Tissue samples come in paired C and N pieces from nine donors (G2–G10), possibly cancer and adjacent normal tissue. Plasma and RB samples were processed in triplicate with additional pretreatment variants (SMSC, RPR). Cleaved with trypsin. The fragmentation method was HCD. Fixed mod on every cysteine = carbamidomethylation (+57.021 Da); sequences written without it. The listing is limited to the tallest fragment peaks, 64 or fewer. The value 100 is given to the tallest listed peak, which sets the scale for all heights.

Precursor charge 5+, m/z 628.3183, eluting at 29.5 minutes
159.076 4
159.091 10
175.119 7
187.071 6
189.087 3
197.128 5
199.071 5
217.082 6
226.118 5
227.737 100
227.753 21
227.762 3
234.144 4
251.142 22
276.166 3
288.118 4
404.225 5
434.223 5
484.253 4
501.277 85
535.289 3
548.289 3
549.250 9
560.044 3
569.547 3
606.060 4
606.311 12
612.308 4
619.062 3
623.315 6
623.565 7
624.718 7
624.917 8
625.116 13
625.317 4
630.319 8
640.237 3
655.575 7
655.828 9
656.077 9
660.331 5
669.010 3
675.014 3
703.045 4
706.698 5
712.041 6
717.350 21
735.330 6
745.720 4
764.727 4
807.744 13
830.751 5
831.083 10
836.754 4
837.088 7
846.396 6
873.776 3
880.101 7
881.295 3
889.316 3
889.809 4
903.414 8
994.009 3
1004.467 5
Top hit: VPADLRIISAHGCKVDNSSLTGESEPQTR
Certainty: 90%
Competing matches: -
Mods: only the fixed ones; Precursor mass error: -0.6 ppm; Intensity explained: 45%; Measured neutral mass: 3136.555 Da; Stretches of unproven order: V1-P2, A3-L20
Peak assignments: 175.119 = y1, 276.166 = y2, 404.225 = y3, 501.277 = y4, 251.142 = y4++, 630.319 = y5, 717.350 = y6, 846.396 = y7, 903.414 = y8, 1004.467 = y9, 197.128 = b2, 712.041 = b20+++, 745.720 = b21+++, 764.727 = b22+++, 807.744 = b23+++, 836.754 = b24+++, 484.253 = y4-NH3, 612.308 = y5-H2O, 624.718 = p-H2O^5, 624.917 = p-NH3^5, 288.118 = int TGE, 625.116 = p-NH3^5 isotope, 625.317 = p-NH3^5 2nd isotope, 837.088 = b24+++ isotope